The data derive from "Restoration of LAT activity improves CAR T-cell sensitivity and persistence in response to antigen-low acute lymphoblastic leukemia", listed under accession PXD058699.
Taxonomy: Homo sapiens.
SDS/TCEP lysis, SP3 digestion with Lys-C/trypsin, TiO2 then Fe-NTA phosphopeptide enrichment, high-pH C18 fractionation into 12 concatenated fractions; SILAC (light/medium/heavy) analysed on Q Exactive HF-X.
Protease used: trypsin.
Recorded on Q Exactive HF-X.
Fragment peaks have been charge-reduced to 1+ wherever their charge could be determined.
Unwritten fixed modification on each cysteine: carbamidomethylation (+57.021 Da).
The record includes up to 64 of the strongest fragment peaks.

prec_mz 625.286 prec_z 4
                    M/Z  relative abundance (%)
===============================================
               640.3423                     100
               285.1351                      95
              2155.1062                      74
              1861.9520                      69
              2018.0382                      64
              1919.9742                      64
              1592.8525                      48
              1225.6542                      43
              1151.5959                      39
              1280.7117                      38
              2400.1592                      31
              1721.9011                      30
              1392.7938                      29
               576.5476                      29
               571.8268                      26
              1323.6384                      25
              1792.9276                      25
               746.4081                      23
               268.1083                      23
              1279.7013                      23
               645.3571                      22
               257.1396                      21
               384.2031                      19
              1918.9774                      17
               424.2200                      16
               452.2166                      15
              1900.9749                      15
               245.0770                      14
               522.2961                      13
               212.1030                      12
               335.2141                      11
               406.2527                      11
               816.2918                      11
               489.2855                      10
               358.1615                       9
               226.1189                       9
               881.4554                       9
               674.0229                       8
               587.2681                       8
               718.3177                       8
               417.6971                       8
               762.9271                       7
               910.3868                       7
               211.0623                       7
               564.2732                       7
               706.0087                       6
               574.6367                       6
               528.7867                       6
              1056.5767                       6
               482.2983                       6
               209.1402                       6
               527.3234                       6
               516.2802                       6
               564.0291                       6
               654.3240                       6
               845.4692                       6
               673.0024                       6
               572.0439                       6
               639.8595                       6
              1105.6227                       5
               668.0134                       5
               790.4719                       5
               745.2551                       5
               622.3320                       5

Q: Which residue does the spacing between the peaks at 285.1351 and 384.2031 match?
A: They sit 99.0680 apart, and that matches valine (V) (residue mass 99.0684).

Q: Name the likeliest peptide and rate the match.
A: FHVGS[Phospho]AES[Phospho]MLHVR[Label:13C(6)]PGGYTPQR[Label:13C(6)]
Assignment confidence: 99%

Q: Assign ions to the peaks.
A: 212.1030 internal-PGG | 257.1396 a2 | 285.1351 b2 | 384.2031 b3 | 406.2527 y3 | 489.2855 y4-H2O | 522.2961 y9^2 | 564.2732 y14^3 | 571.8268 y10^2 | 881.4554 y8 | 1279.7013 y11 | 1392.7938 y12 | 1592.8525 y14-H3PO4 | 1721.9011 y15-H3PO4 | 1792.9276 y16-H3PO4

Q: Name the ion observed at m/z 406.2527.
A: Assignment for m/z 406.2527: y3, i.e. the last 3 residues (PQR), charge 1+.

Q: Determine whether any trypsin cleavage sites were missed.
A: Zero.